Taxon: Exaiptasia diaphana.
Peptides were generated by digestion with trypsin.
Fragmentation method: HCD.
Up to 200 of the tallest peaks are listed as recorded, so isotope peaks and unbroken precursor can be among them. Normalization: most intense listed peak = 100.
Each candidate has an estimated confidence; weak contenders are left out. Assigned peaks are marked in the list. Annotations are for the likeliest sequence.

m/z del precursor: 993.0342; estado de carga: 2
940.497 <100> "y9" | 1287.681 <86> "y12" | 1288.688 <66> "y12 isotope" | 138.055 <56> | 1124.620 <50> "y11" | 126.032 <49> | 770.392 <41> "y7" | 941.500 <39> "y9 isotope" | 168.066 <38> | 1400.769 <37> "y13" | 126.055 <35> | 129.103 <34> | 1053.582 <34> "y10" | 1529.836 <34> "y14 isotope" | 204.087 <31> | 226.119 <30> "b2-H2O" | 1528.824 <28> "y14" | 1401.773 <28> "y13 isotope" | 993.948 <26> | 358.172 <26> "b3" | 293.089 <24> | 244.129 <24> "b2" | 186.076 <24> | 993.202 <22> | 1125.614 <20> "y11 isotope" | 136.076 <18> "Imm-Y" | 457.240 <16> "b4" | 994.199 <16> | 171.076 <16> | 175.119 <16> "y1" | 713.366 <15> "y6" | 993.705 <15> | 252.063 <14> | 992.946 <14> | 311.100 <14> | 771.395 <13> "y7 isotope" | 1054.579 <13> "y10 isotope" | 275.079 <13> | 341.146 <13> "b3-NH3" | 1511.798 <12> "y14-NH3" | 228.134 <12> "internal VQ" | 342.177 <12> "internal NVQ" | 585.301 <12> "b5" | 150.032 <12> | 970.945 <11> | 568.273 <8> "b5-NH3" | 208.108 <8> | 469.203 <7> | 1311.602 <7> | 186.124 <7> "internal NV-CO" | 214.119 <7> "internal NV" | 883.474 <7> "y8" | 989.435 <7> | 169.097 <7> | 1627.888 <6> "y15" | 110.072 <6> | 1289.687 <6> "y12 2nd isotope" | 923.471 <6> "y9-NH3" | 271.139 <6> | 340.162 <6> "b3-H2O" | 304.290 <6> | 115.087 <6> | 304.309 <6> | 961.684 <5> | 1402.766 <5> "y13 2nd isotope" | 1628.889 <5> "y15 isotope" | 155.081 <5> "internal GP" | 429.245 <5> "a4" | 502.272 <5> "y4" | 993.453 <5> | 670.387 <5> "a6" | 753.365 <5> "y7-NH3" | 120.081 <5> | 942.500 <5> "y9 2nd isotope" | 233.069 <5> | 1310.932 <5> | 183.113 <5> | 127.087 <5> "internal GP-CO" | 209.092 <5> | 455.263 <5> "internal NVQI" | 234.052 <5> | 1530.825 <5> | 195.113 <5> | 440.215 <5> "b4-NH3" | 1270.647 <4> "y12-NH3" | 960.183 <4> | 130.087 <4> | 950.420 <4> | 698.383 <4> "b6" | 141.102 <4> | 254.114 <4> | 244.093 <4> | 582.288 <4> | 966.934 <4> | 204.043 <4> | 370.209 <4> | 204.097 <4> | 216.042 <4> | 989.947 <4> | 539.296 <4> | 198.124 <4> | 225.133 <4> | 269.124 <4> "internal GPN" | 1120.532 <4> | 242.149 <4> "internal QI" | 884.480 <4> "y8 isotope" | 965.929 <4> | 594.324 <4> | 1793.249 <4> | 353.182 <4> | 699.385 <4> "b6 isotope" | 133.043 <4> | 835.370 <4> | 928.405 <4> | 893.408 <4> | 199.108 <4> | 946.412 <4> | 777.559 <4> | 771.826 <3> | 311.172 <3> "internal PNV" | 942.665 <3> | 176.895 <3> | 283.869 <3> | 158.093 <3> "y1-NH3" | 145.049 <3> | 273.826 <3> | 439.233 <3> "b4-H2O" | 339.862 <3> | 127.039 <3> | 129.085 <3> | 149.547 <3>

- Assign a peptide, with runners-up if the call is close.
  {"DKNVQIYAIGLGPNVNNR": "99%"}

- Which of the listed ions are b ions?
  b2, b3, b4, b5 and b6.

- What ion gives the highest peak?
  At m/z 940.497: y9, corresponding to the last 9 residues (GLGPNVNNR), charge 1+.

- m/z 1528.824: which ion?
  The peak at m/z 1528.824 is assigned to y14, which represents the last 14 residues (QIYAIGLGPNVNNR), charge 1+.